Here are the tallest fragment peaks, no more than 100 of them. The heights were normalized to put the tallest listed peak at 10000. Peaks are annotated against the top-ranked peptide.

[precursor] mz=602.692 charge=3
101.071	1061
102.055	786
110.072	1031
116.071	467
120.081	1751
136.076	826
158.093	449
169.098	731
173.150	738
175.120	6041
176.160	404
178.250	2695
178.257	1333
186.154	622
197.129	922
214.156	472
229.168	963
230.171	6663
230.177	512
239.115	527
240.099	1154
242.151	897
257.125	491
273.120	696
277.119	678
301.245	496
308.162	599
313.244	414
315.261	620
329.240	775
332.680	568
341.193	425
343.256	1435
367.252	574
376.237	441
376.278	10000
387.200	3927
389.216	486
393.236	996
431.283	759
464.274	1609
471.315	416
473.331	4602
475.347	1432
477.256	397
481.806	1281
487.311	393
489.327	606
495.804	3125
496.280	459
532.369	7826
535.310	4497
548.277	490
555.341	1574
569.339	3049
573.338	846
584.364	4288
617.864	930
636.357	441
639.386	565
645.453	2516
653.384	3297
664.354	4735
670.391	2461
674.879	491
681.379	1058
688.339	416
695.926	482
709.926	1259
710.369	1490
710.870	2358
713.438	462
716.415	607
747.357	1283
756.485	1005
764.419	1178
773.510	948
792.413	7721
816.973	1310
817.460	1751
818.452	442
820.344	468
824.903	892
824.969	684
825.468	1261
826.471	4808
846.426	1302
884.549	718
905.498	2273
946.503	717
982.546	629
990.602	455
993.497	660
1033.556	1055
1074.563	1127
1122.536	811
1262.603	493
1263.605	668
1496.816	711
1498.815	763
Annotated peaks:
* 101.071 = immonium Q
* 102.055 = immonium E
* 136.076 = immonium Y
* 230.171 = whole tag
* 376.278 = y1
* 393.236 = b1
* 464.274 = b2
* 475.347 = y2
* 532.369 = y3
* 535.310 = b3
* 636.357 = a4
* 645.453 = y4
* 664.354 = b4
* 756.485 = y5-NH3
* 764.419 = a5
* 773.510 = y5
* 792.413 = b5
* 884.549 = y6-NH3
* 905.498 = b6
* 1033.556 = b7
Assignment: [TMT6plex]-YAAEQLQQIGVK[TMT6plex] (firm, 99%)
Molecular formula: C76[13C]8H138N18[15N]2O23
Intensity explained: 38%
Bonds covered: 11 of 11
Order not shown by the fragments: none
Probably mixed in: [TMT6plex]-FK[TMT6plex]QEFPAIVDR (3+, m/z 603.36): y1 175.120, y3 389.216, y5 573.338, y6 670.391, y7 817.460, y8 946.503, y9 1074.563

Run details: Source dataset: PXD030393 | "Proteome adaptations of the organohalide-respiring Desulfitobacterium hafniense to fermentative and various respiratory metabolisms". The sample was prepared from Desulfitobacterium hafniense DCB-2. Conditions of this sample: strain: DCB-2; material: cells; extract: OFF-Gel peptide fraction; fraction: 03. Protein digestion was performed with trypsin. For these measurements the instrument was Orbitrap Fusion Lumos and fragmentation was done by HCD.